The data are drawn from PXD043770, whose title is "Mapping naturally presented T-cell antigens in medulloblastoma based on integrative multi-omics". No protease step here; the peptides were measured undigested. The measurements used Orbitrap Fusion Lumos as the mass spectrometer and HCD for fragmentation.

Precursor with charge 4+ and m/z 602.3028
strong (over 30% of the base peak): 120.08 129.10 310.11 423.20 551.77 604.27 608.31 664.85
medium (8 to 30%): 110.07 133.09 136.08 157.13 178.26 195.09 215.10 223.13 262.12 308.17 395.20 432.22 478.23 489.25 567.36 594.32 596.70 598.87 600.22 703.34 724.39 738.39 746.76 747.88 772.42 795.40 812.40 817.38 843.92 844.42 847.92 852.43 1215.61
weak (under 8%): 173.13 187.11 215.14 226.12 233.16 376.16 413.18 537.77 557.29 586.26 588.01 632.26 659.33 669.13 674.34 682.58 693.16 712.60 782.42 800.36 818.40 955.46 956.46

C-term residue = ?
Y, tyrosine.

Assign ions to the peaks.
432.22: y3
489.25: y4
604.27: y5
703.34: y6
817.38: y7
215.10: b2
557.29: b5
818.40: b7
955.46: b8
478.23: b8++
551.77: b9++
1215.61: b10
608.31: b10++
664.85: b11++
738.39: b12++
795.40: b13++
852.43: b14++
586.26: y5-H2O
800.36: y7-NH3
843.92: b14-NH3++
187.11: a2
195.09: GH internal
262.12: NF internal
308.17: GHL internal
310.11: DGH internal
376.16: FNN internal
423.20: DGHL internal
110.07: H immonium
120.08: F immonium
136.08: Y immonium
844.42: b14-NH3++ 13C
956.46: b8 13C

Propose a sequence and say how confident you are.
  VDDKVNFHFILFNNVDGHLY (near certain)

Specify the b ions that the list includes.
b2, b5, b7, b8, b9, b10, b11, b12, b13 and b14.

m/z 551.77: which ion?
What appears at m/z 551.77 is b9++, namely the first 9 residues (VDDKVNFHF), charge 2+.

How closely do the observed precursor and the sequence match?
The calculated m/z comes out at 602.3024, for an error of +0.7 ppm.

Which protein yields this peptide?
Ubiquitin carboxyl-terminal hydrolase isozyme L1 (UCHL1, P09936), residues 154 to 173.